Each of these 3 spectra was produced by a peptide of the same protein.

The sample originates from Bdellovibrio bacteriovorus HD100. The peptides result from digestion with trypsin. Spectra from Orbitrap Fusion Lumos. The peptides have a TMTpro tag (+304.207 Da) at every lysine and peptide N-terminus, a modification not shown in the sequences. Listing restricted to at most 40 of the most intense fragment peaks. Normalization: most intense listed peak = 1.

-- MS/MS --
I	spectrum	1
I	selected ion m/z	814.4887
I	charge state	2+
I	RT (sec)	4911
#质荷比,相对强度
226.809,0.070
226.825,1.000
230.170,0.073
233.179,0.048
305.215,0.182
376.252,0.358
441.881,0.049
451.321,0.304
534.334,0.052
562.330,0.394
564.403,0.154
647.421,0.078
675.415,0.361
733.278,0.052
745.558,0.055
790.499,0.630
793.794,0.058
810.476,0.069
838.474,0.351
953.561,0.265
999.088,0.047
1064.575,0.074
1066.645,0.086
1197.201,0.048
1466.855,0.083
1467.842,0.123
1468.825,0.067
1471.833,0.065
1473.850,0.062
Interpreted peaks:
  451.321 y1 +K
  564.403 y2 +L
  790.499 y4 +PE
  953.561 y5 +Y
  1066.645 y6 +I
  376.252 b1 +A
  562.330 b2 +W
  675.415 b3 +I
  838.474 b4 +Y
  1064.575 b6 +PE
  534.334 a2
  647.421 a3
  305.215 intact tag
Suggested sequence: AWIYPELK (confidence 0.99)

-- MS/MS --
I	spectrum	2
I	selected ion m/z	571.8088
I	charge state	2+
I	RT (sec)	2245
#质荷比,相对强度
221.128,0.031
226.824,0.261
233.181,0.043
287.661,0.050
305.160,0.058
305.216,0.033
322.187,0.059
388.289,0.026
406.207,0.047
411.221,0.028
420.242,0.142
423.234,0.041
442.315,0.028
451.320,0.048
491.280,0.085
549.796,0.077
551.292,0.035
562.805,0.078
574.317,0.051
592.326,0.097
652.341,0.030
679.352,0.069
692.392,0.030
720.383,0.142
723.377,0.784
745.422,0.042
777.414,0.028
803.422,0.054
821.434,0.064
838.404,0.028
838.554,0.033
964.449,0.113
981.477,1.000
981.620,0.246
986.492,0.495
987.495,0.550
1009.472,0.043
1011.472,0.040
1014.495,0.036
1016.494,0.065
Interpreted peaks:
  322.187 y2 +FR
  423.234 y3 +T
  551.292 y4 +Q
  652.341 y5 +T
  723.377 y6 +A
  420.242 b1 +D
  491.280 b2 +A
  592.326 b3 +T
  720.383 b4 +Q
  821.434 b5 +T
  305.160 y2-NH3
  406.207 y3-NH3
  574.317 b3-H2O
  803.422 b5-H2O
  692.392 a4
  562.805 precursor-H2O++
  305.216 intact tag
Suggested sequence: DATQTFR (confidence 0.99)

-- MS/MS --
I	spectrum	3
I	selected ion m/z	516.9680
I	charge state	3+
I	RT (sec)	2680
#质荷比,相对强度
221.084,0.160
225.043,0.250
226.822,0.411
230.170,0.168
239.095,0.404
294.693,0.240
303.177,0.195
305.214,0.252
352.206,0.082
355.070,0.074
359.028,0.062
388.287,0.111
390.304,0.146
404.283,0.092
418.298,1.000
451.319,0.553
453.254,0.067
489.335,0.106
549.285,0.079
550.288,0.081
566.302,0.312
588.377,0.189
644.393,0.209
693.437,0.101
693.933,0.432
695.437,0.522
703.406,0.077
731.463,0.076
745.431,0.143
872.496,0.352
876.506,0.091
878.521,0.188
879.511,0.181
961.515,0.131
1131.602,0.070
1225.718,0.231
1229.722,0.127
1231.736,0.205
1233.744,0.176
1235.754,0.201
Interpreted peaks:
  451.319 y1 +K
  588.377 y2 +H
  294.693 y2++
  703.406 y3 +D
  352.206 y3++
  453.254 y5++ +TT
  1131.602 y7 +PE
  566.302 y7++
  418.298 b1 +L
  644.393 b3 +PE
  961.515 b6 +TTD
  390.304 a1
  305.214 intact tag
Suggested sequence: LPETTDHK (confidence 0.99)

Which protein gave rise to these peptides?
ABC-type transport system, permease component (Bd0342, Q6MQW1).

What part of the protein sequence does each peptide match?
AWIYPELK (140-147), DATQTFR (174-180), LPETTDHK (215-222).

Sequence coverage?
Coverage = 23/849 residues = 3%.